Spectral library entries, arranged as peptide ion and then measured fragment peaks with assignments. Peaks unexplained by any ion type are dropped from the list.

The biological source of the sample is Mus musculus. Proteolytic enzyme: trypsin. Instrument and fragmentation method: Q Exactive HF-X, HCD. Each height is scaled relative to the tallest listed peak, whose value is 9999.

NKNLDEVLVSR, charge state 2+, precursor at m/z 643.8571
175.119; 8174 <y1>
226.119; 9999 <b2-NH3>
243.146; 3424 <b2>
357.188; 2107 <b3>
474.303; 1229 <y4>
586.840; 1429 <y10²⁺>
635.347; 3166 <parent-NH3²⁺>
702.415; 2117 <y6>
817.439; 3563 <y7>
930.528; 4288 <y8>
1027.532; 658 <y9-NH3>
1044.567; 7885 <y9>
Probability: 99%

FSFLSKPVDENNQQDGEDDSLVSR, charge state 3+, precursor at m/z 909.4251
187.072; 205 <int GE>
187.108; 198 <int VS>
197.128; 452 <int PV>
198.124; 549 <int SK-H2O>
207.113; 2532 <a2>
216.134; 1656 <int SK>
235.108; 2444 <b2>
262.151; 4792 <y2>
348.192; 1037 <int SFL>
361.220; 2439 <y3>
364.165; 4919 <b3-H2O>
382.175; 2816 <b3>
467.265; 1192 <a4>
474.305; 1040 <y4>
495.263; 1261 <b4>
561.335; 3643 <y5>
564.278; 936 <b5-H2O>
582.290; 857 <b5>
665.796; 1036 <y12-H2O²⁺>
676.363; 2947 <y6>
710.386; 908 <b6>
791.389; 4391 <y7>
977.452; 9385 <y9>
1021.536; 1158 <b9>
1074.473; 1373 <y10-H2O>
1092.478; 9999 <y10>
1150.574; 1201 <b10>
1202.526; 1448 <y11-H2O>
1203.514; 3336 <y11-NH3>
1220.540; 4692 <y11>
1264.624; 1527 <b11>
1331.568; 1143 <y12-NH3>
1378.666; 1095 <b12>
1379.666; 1185 <b12 isotope>
1462.631; 478 <y13>
2016.876; 356 <y18>
Probability: 99%

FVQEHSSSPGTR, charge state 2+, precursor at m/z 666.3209
101.072; 4232 <immonium Q>
110.072; 2107 <immonium H>
120.081; 5038 <immonium F>
175.119; 3984 <y1>
219.150; 8979 <a2>
228.135; 931 <int VQ>
247.145; 3715 <b2>
258.109; 2643 <int QE>
375.203; 3496 <b3>
395.168; 685 <int QEH>
413.214; 1088 <y4-NH3>
414.700; 3117 <y8²⁺>
430.242; 3644 <y4>
470.216; 1026 <y9-H2O²⁺>
534.247; 4287 <y10-H2O²⁺>
534.742; 6568 <y10-NH3²⁺>
543.254; 3410 <y10²⁺>
592.785; 2857 <y11²⁺>
604.306; 4637 <y6>
691.338; 9999 <y7>
728.338; 940 <b6>
828.396; 9570 <y8>
957.436; 5357 <y9>
1068.477; 1106 <y10-NH3>
1085.495; 4561 <y10>
Probability: 99%